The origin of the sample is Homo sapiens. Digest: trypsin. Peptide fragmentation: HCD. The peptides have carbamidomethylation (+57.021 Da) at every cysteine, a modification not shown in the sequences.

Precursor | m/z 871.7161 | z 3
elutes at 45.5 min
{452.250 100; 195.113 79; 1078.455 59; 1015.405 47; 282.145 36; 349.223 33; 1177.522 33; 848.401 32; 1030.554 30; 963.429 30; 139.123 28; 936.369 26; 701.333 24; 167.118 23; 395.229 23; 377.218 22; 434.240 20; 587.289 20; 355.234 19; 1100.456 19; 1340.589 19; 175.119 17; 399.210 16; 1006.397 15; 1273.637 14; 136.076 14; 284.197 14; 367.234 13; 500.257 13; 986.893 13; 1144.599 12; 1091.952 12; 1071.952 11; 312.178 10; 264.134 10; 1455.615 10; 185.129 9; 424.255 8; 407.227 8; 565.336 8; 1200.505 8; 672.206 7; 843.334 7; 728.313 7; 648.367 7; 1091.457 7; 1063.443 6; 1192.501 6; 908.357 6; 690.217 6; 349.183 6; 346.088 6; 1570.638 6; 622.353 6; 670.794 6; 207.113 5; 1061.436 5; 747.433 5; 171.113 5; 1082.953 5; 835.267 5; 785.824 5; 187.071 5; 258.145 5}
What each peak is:
* 175.119 = y1 +R
* 312.178 = y2 +H
* 399.210 = y3 +S
* 500.257 = y4 +T
* 587.289 = y5 +S
* 701.333 = y6 +N
* 848.401 = y7 +F
* 963.429 = y8 +D
* 1078.455 = y9 +D
* 1177.522 = y10 +V
* 1340.589 = y11 +Y
* 670.794 = y11++
* 1455.615 = y12 +D
* 728.313 = y12++
* 1570.638 = y13 +D
* 785.824 = y13++
* 843.334 = y14++ +D
* 936.369 = y16++ +GE
* 986.893 = y17++ +T
* 1015.405 = y18++ +G
* 1071.952 = y19++ +L
* 1100.456 = y20++ +G
* 1200.505 = y22++ +SL
* 1061.436 = y9-NH3
* 1006.397 = y18-H2O++
* 1091.457 = y20-H2O++
* 1091.952 = y20-NH3++
* 171.113 = internal LG
* 187.071 = internal GE
* 258.145 = internal GSL
* 284.197 = internal LGL
* 346.088 = internal DDD
* 136.076 = Y immonium
Top hit: (+43.01)-IGSLGLGTGEDDDYVDDFNSTSHR (99%)
Formula: C108H161N31O45; Share of listed intensity explained: 48%; Bonds covered: 20 of 23; From protein: Centrosomal protein 43 (CEP43, O95684); Residues: 324-347; Protein's organism: Homo sapiens